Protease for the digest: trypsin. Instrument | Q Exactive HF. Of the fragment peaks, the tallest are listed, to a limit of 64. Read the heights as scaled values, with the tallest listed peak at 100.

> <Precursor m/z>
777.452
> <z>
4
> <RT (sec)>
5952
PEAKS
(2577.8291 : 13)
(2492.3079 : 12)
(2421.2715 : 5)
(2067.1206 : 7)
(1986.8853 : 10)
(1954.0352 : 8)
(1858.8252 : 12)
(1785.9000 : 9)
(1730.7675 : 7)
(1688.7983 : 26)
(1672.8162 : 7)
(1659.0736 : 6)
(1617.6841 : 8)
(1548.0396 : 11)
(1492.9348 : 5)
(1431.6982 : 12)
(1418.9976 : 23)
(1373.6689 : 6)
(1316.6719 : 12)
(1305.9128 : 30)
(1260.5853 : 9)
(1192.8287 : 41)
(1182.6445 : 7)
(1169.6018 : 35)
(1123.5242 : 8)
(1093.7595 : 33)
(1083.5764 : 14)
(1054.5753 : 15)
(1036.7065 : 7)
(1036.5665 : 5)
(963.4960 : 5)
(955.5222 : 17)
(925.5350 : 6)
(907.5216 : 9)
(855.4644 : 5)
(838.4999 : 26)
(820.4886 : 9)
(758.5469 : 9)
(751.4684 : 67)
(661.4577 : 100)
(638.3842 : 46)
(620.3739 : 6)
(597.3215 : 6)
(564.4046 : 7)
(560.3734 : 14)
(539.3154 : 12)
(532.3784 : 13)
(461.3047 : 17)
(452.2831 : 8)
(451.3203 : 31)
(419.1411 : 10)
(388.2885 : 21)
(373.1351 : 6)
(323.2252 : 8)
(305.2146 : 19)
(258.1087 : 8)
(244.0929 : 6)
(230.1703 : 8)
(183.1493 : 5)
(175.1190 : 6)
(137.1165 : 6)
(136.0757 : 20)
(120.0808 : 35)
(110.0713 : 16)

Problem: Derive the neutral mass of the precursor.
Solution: It is 3105.779 Da, since (m/z − 1.00728) × 4 gives that value.

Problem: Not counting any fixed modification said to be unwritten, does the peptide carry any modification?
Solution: Yes, list a TMTpro tag on the N-terminus, a TMTpro tag on K16 and a TMTpro tag on K19.

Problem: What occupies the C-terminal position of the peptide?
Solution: That is lysine (K).

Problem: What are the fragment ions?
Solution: 451.3203 = y1, 564.4046 = y2, 661.4577 = y3, 1093.7595 = y4, 1192.8287 = y5, 1305.9128 = y6, 1418.9976 = y7, 1548.0396 = y8, 452.2831 = b1, 539.3154 = b2, 638.3842 = b3, 751.4684 = b4, 838.4999 = b5, 925.5350 = b6, 1054.5753 = b7, 1169.6018 = b8, 1316.6719 = b9, 1431.6982 = b10, 1688.7983 = b12, 1659.0736 = y9-NH3, 620.3739 = b3-H2O, 820.4886 = b5-H2O, 907.5216 = b6-H2O, 1036.5665 = b7-H2O, 244.0929 = int DQ, 258.1087 = int QE, 373.1351 = int DQE, 419.1411 = int SSED, 532.3784 = int VK(tmtpro), 758.5469 = int LIVK(tmtpro), 120.0808 = imm F, 305.2146 = tag ion

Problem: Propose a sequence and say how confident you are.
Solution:
  (tmtpro)-FSVISSEDFDQELIVK(tmtpro)PIK(tmtpro): 99%

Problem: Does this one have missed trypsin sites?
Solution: Zero.